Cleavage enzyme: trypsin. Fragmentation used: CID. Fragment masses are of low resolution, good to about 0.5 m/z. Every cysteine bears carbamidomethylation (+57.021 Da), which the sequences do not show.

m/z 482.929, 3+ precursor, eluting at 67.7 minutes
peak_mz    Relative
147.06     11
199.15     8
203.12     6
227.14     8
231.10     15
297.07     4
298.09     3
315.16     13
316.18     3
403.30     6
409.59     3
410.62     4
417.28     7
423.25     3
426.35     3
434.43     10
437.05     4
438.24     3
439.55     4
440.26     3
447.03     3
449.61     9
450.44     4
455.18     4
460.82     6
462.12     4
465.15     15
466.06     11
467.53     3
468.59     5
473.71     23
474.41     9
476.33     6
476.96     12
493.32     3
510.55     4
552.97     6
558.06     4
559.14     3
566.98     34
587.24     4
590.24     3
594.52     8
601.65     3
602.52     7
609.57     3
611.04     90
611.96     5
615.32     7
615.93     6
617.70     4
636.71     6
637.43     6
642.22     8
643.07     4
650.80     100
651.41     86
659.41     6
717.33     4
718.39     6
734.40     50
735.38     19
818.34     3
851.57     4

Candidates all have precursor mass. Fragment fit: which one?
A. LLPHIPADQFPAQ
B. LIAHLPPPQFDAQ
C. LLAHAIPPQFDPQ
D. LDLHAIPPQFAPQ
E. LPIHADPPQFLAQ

LLPHIPADQFPAQ, candidate A.

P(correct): 0.99
Identified fragments:
y1 147.06
y3 315.16
y4 462.12
y5 590.24
y11^2 611.04
b2 227.14
b4^2 231.10
b9^2 493.32
b10^2 566.98
b12^2 650.80
a2 199.15
b12-18^2 or b12-17^2 642.22
parent-18^3 476.96